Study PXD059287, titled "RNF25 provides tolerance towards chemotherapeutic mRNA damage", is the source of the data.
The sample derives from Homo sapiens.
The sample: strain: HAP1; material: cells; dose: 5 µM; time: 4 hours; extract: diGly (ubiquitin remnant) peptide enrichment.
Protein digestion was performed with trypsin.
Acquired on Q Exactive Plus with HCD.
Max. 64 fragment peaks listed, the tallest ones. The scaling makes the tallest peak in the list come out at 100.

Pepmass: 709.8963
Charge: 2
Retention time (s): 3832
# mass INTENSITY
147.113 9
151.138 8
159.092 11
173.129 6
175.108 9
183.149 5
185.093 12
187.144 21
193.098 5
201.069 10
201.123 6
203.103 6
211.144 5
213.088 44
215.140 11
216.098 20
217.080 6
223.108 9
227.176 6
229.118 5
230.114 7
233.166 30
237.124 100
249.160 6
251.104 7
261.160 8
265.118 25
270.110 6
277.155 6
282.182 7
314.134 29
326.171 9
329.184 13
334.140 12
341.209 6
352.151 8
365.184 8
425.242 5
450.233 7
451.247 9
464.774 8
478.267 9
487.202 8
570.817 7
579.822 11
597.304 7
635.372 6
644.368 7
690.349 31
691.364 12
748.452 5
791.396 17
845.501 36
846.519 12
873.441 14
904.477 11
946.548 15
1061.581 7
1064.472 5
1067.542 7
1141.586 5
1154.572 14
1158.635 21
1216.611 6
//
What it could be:
1. LFPDTPLALDANK(+4.03) | confident
Modified residues: a SILAC label on K13
Monoisotopic mass: 1417.7755 Da
Backbone bonds with an ion: 8 of 12
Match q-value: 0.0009
Source protein: Interleukin enhancer-binding factor 3 (ILF3, Q12906)
Organism: Homo sapiens
Stretches of unproven order: L1-F2, A8-L9, D10-N12
Fragment assignments: 151.138 -> y1, 233.166 -> a2, 261.160 -> b2, 282.182 -> int(PLA), 314.134 -> int(PDT), 451.247 -> y4, 464.774 -> y9-H2O^2, 570.817 -> y11-H2O^2, 579.822 -> y11^2, 635.372 -> y6, 748.452 -> y7, 845.501 -> y8, 946.548 -> y9, 1061.581 -> y10, 1158.635 -> y11